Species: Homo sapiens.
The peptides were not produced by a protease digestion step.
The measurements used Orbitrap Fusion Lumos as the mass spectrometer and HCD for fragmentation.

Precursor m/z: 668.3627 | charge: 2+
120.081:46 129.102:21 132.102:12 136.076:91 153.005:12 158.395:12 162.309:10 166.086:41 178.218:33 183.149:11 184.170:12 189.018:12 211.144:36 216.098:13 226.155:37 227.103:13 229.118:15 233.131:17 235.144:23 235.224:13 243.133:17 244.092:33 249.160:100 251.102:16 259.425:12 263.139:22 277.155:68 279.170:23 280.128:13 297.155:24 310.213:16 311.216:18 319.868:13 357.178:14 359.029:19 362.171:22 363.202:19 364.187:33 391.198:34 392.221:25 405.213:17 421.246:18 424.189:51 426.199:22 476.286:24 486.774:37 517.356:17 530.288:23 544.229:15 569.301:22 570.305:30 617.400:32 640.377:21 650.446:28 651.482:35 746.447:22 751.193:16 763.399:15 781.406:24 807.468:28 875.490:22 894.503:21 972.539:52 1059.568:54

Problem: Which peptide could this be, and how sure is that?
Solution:
1) LYSPEEPKILF [99%]

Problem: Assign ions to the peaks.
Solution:
166.086,y1 +F
279.170,y2 +L
617.400,y5 +PKI
746.447,y6 +E
875.490,y7 +E
972.539,y8 +P
486.774,y8^2+
1059.568,y9 +S
530.288,y9^2+
277.155,b2 +LY
364.187,b3 +S
249.160,a2
120.081,immonium F
136.076,immonium Y